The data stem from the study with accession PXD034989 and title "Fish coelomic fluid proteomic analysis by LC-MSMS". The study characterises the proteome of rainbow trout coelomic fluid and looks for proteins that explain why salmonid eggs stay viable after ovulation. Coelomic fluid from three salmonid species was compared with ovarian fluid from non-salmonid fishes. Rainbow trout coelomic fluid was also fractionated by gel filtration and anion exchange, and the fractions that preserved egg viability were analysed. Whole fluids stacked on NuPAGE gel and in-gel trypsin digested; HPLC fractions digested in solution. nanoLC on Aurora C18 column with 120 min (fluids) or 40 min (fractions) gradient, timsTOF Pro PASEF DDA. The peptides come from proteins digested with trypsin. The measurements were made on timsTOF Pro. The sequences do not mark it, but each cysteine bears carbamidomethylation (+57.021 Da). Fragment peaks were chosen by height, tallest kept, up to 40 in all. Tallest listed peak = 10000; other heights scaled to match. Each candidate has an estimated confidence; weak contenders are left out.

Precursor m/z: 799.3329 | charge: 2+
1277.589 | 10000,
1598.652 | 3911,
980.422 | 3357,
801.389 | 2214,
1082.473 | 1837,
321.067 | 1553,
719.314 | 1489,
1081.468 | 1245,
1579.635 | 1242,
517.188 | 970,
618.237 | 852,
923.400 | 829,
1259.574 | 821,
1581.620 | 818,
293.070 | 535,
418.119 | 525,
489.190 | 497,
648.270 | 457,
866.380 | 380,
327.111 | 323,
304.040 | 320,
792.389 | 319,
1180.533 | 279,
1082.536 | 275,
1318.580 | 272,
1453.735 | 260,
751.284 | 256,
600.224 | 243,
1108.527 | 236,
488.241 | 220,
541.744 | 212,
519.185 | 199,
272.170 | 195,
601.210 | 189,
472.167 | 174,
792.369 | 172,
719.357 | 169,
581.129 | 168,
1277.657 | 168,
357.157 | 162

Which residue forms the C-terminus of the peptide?
R (arginine).

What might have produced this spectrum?
CCPVTGGFACSEPR (confident)

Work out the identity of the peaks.
y2 272.170
a2 293.070
b2 321.067
internal CPV 357.157
b3 418.119
y4 488.241
a4 489.190
b4 517.188
b5-H2O 600.224
b5 618.237
y5 648.270
y6 719.314
y7 866.380
y8 923.400
y9 980.422
y10 1081.468
y11 1180.533
y12-H2O 1259.574
y12 1277.589

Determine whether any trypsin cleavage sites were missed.
No, none.